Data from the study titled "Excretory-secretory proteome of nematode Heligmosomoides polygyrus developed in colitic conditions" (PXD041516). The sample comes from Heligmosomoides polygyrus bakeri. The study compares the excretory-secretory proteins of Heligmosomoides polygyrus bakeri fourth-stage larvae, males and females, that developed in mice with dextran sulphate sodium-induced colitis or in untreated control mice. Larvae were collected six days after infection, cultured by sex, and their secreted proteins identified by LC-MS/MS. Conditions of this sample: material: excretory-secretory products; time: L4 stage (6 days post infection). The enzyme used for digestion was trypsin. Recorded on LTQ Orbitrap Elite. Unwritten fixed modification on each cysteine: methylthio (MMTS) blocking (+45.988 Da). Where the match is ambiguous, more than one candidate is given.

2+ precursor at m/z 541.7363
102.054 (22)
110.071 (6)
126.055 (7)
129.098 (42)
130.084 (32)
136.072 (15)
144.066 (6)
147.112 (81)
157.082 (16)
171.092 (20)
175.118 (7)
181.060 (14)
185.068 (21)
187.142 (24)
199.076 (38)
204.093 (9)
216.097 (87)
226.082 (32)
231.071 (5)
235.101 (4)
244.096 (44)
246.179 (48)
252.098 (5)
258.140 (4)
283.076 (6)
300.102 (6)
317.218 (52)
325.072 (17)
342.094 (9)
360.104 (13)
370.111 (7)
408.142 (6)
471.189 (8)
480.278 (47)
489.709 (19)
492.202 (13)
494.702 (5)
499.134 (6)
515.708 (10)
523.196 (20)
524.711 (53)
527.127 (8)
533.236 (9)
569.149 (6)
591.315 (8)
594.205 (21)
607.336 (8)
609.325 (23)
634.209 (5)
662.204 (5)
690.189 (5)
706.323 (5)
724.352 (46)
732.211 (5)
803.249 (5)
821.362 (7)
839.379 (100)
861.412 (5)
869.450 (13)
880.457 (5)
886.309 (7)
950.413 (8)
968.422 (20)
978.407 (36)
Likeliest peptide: NEDDEYAVK - 0.99
Elemental formula: C45H67N11O20
Theoretical neutral mass: 1081.4564 Da
Mass error: +1.5 ppm
Backbone bonds with an ion: 8 of 8
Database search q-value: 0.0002
Taxon: Heligmosomoides polygyrus
Measured neutral mass: 1081.458 Da
Fragment annotation:
* 102.054 = imm(E)
* 147.112 = y1
* 216.097 = a2
* 226.082 = b2-H2O
* 244.096 = b2
* 246.179 = y2
* 317.218 = y3
* 342.094 = b3-NH3
* 360.104 = internal-EDD
* 408.142 = internal-DEY
* 480.278 = y4
* 591.315 = y5-H2O
* 609.325 = y5
* 724.352 = y6
* 821.362 = y7-H2O
* 839.379 = y7
* 950.413 = y8-H2O
* 968.422 = y8